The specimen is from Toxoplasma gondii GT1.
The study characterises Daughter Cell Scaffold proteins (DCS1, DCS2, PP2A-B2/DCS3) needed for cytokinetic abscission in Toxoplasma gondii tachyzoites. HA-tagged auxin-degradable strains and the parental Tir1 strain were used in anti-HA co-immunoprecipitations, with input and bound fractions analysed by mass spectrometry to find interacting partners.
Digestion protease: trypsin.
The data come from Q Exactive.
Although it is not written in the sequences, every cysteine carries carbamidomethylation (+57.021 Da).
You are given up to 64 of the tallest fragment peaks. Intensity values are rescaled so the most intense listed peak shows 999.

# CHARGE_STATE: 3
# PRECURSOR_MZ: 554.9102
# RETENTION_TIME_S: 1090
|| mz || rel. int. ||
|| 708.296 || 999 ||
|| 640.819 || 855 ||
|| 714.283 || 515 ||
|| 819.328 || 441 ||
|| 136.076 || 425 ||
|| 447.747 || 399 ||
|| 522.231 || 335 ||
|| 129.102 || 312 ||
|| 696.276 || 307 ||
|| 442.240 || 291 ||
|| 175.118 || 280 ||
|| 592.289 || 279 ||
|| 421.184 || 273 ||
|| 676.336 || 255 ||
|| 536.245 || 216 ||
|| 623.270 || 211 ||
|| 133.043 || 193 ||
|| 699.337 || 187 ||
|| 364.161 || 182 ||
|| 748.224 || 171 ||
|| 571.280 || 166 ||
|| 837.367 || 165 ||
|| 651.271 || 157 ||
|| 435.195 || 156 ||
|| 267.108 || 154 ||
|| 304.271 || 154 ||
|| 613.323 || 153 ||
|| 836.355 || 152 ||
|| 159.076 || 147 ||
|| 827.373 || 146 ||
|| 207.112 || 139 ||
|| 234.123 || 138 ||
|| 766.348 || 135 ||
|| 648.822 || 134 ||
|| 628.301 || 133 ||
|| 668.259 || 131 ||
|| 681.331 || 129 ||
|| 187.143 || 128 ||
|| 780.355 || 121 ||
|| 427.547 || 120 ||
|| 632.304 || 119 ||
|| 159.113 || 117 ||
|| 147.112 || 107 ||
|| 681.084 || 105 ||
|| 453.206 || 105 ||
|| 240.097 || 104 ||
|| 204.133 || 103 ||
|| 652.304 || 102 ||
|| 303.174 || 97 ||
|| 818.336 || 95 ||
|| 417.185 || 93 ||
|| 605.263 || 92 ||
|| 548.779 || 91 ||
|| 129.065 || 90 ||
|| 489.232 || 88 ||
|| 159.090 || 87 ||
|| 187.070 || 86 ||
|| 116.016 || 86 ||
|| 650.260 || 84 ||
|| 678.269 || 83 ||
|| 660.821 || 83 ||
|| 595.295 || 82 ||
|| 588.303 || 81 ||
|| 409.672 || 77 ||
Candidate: EHSVTCIQGETGCGK [99%]
Modifications: only the fixed ones
Monoisotopic mass: 1661.7138 Da
Mass error: -3.0 ppm
Intensity explained: 41%
Protein: Helicase associated domain (Ha2) protein (TGGT1_318440, S7UJM8)
Position in protein: 296-310
Order not fixed by the main ion series: E1-H2, S3-V4, T5-C6
Fragment annotation: 708.296: y7, 714.283: b6, 819.328: y8-NH3, 522.231: y5, 129.102: y1-H2O, 696.276: b6-H2O, 421.184: y4, 536.245: b5-H2O, 133.043: Imm-C(cam), 364.161: y3, 651.271: y6, 435.195: b4-H2O, 267.108: b2, 836.355: y8, 827.373: b7, 147.112: y1, 453.206: b4, 204.133: y2, 818.336: y8-H2O, 409.672: y8-H2O^2+